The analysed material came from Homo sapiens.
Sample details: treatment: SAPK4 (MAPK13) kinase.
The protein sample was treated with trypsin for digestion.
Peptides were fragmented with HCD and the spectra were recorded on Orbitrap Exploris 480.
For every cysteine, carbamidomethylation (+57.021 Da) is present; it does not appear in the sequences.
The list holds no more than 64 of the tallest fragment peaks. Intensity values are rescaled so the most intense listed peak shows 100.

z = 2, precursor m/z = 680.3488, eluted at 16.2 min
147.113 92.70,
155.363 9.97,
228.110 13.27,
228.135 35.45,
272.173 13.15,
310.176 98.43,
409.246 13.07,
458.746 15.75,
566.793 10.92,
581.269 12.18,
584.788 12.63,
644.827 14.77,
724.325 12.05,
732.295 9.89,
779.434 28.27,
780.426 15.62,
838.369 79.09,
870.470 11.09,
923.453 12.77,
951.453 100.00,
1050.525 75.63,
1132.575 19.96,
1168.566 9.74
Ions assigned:
y1 +K 147.113
y2 +Y 310.176
y3 +V 409.246
y7 779.434
y8²⁺ +H 458.746
y10 +TD 1132.575
y10²⁺ 566.793
y11²⁺ +K(fo) 644.827
b2 +AK(fo) 228.135
b5 +TDH 581.269
b8 +GAE 838.369
b9 +I 951.453
b10 +V 1050.525
Top hit: AK(fo)TDHGAEIVYK
Reliability: moderate
Could also be: (fo)-AKTDHGAEIVYK (very weak)
Localization is not certain.
From protein: Microtubule-associated protein tau (MAPT, P10636); Position in protein: 701-712; Taxon: Homo sapiens